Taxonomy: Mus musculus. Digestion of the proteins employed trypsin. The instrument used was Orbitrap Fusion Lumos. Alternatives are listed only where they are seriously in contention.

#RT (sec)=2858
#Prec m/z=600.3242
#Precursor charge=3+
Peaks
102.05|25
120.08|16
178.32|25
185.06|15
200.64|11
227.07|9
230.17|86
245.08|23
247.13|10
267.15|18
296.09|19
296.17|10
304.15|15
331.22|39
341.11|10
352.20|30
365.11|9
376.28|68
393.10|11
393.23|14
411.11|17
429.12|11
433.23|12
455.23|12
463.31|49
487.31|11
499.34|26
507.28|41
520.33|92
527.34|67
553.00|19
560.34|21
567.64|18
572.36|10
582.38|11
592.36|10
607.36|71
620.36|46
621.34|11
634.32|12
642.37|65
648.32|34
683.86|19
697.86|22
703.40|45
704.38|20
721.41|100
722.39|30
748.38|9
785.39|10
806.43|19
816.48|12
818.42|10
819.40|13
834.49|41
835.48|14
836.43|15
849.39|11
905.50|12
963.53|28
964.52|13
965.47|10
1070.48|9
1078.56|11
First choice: [TMT6plex]-YNLTLENN[Deamidated]SGSK[TMT6plex] (prob. 0.99)
PTMs: a TMT 6/10/11-plex tag on the N-terminus, deamidation on N8 and a TMT 6/10/11-plex tag on K12 | Chemical formula: C72[13C]8H129N17[15N]2O27 | Cleavages seen: 11 of 11 | Protein: Titin (Ttn, A2ASS6) | Protein positions: 26965-26976 | Taxon: Mus musculus | Neutral mass: 1797.951 Da
Peak assignments: {"Imm-E": 102.05, "intact tag": 230.17, "y1": 376.28, "b1": 393.23, "y2": 463.31, "b2": 507.28, "y3": 520.33, "a3": 592.36, "y4": 607.36, "b3": 620.36, "b4-H2O": 703.40, "b4-NH3": 704.38, "b4": 721.41, "y5": 722.39, "b5-H2O": 816.48, "y6-H2O": 818.42, "y6-NH3": 819.40, "b5": 834.49, "y6": 836.43, "b6": 963.53, "y7": 965.47, "y8": 1078.56}